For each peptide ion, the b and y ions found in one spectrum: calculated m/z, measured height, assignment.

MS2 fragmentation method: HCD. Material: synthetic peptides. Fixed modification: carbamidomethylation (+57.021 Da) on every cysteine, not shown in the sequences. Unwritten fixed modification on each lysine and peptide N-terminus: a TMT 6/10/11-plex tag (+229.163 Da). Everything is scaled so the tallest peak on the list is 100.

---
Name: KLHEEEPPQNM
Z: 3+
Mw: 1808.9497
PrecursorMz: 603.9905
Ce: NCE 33
moz: [150.06,264.10,350.76,419.29,483.81,489.21,548.33,586.27,587.43,612.85,661.38,700.51,709.91,773.94,830.96,837.57,1095.66,1224.70]
I: [8,14,2,8,12,2,26,7,3,100,50,2,15,16,3,2,2,8]
assignment: ["y1","y2","b2++","b3++","b4++","y4","b5++","y5","b1","b6++","b7++","b2","b8++","b9++","b10++","b3","b5","b6"]

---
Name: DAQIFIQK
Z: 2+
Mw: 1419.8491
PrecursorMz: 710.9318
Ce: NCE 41
moz: [345.20,376.28,416.23,504.33,544.29,617.42,657.38,764.49,804.45,877.57,917.53,1005.63,1045.59,1076.67]
I: [55,36,34,37,100,22,51,26,43,8,13,2,5,5]
assignment: ["b1","y1","b2","y2","b3","y3","b4","y4","b5","y5","b6","y6","b7","y7"]

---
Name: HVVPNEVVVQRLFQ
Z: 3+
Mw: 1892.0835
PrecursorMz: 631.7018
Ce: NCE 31
moz: [147.08,283.19,294.14,367.23,388.73,395.73,453.26,466.30,502.79,552.32,563.33,565.37,664.87,691.39,743.94,776.46,790.46,800.48,874.01,889.53,905.50,988.59,1004.57,1103.64,1117.64,1231.68,1328.73]
I: [10,3,6,9,8,2,50,27,12,2,7,100,5,20,9,4,40,7,6,45,12,10,5,1,4,3,1]
assignment: ["y1","b3++","y2","b1","b5++","y6++","b6++","b2","b7++","b8++","y4","b3","y11++","y5","b11++","b5","y6","b12++","b13++","y7","b6","y8","b7","b8","y9","y10","y11"]

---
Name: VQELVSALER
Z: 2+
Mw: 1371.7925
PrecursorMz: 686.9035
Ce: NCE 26
moz: [175.12,304.16,329.24,417.25,457.30,488.28,575.31,586.34,674.38,699.42,787.47,798.49,885.52,916.51,956.56,1044.57,1069.65,1198.69]
I: [100,6,79,4,20,6,17,42,17,25,39,40,18,20,28,87,29,77]
assignment: ["y1","y2","b1","y3","b2","y4","y5","b3","y6","b4","y7","b5","b6","y8","b7","y9","b8","b9"]

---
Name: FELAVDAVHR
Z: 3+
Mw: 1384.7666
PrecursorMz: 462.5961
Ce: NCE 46
moz: [156.59,175.12,206.13,312.18,377.24,411.25,482.28,505.27,506.28,597.31,619.37,690.40,696.38,904.50]
I: [3,32,1,12,30,6,20,5,100,16,35,13,3,2]
assignment: ["y2++","y1","y3++","y2","b1","y3","y4","y9++","b2","y5","b3","b4","y6","b6"]

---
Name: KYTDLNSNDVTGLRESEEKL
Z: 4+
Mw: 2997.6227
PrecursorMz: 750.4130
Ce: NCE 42
moz: [294.22,375.75,426.27,483.79,489.36,540.33,560.31,587.43,597.35,618.40,640.87,645.37,695.89,697.89,722.39,745.42,751.40,755.40,794.42,802.94,804.94,834.48,859.96,903.48,960.50,963.52,966.57,1017.04,1074.55,1193.69,1206.61]
I: [11,7,7,100,10,11,1,6,19,7,6,2,4,3,2,15,2,27,1,2,2,7,2,3,3,5,6,4,1,1,1]
assignment: ["b1++","b2++","b3++","b4++","y2","b5++","y7++","b1","b6++","y3","b7++","y9++","y10++","b8++","b15+++","y11++","b16+++","b9++","b17+++","y12++","b10++","y5","y13++","y14++","y15++","y6","b4","y16++","y17++","b6","y19++"]

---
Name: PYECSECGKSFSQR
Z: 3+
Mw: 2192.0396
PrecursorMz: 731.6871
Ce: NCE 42
moz: [175.12,303.18,390.21,490.29,491.29,519.80,537.28,599.81,619.33,624.31,664.33,707.85,779.36,785.38,787.87,828.89,852.39,866.39,902.43,933.92,995.43,1009.97,1038.59,1198.62,1414.69]
I: [100,14,19,47,13,8,20,17,69,29,5,6,27,11,13,10,10,13,4,8,18,16,6,11,5]
assignment: ["y1","y2","y3","b2","y6++","y7++","y4","y8++","b3","y5","y9++","y10++","b4","b9++","y11++","b10++","y12++","b5","b11++","y13++","b6","b13++","y7","y8","y10"]

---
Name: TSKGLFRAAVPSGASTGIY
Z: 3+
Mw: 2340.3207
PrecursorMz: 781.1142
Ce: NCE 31
moz: [182.08,295.17,352.19,388.26,418.25,453.23,473.31,624.90,660.41,695.93,745.47,793.99,837.51,852.41,866.02,901.54,945.05,995.58,1006.06,1024.09,1080.63]
I: [39,18,2,2,1,2,2,5,3,20,40,1,7,2,18,33,30,17,1,100,7]
assignment: ["y1","y2","y3","b3++","b2","y4","b5++","b7++","b8++","b9++","b10++","b11++","b12++","y9","b13++","b14++","b15++","b16++","y18++","b17++","b18++"]

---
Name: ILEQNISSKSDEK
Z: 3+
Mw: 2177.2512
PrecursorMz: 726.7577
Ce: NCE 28
moz: [343.25,376.28,456.34,505.32,532.82,576.34,585.38,619.85,620.35,676.40,707.38,713.44,733.42,736.45,779.96,797.45,827.48,837.48,861.97,902.00,918.51,940.57,1027.60,1238.70]
I: [74,35,27,92,12,23,30,43,26,19,30,18,27,34,9,39,18,100,34,16,73,11,5,4]
assignment: ["b1","y1","b2","y2","y5++","y6++","b3","y7++","y3","y8++","y4","b4","y9++","b9++","b10++","y10++","b5","b11++","y11++","b12++","y12++","b6","b7","y7"]